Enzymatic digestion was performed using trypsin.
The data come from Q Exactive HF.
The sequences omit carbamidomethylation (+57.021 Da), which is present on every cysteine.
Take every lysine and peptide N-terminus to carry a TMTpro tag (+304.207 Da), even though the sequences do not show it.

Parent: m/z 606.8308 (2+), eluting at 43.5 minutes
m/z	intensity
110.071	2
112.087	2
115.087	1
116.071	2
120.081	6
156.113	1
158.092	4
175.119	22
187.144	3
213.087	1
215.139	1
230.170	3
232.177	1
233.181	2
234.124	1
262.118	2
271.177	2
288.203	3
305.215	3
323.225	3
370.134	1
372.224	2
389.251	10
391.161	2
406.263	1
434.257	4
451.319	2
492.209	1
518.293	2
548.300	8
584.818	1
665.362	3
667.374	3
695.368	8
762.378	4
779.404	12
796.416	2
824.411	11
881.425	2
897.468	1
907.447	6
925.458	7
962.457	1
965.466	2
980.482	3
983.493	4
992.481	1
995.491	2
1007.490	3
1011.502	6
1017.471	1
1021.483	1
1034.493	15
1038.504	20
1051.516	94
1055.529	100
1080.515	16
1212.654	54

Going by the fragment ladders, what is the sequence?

The precursor sits at m/z 606.8308 with charge 2+, so the neutral mass is 1211.647 Da.

y fragments, read from the C-terminus, starting with one water and one proton (19.018):
y1 175.119: +156.101 = R
y2 288.203: +113.084 = L/I
y3 389.251: +101.048 = T
y4 518.293: +129.042 = E
y5 665.362: +147.069 = F
y6 779.404: +114.042 = N
From the last y ion up to MH+: 433.25 = E with the terminal +304.21

b ladder as read from the N-terminus, with a proton (1.007) as the base:
b1 434.257: +433.250 = E with the terminal +304.21
b2 548.300: +114.043 = N
b3 695.368: +147.068 = F
b4 824.411: +129.043 = E
b5 925.458: +101.047 = T
Subtract the last b ion from the whole peptide (MH+, less water): 269.19 = a gap that could be L/I + R

The matched peptide reads ENFETLR and has a calculated mass of 1211.647 Da. The ladders do not distinguish L from I.

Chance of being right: 99%
What each peak is:
175.119	y1 +R
288.203	y2 +L
389.251	y3 +T
518.293	y4 +E
665.362	y5 +F
779.404	y6 +N
434.257	b1 +E
548.300	b2 +N
695.368	b3 +F
824.411	b4 +E
925.458	b5 +T
158.092	y1-NH3
271.177	y2-NH3
372.224	y3-NH3
762.378	y6-NH3
907.447	b5-H2O
406.263	a1
667.374	a3
796.416	a4
897.468	a5
1212.654	p
391.161	NFE internal
492.209	NFET internal
112.087	imm R-NH3
120.081	imm F
305.215	cleaved tag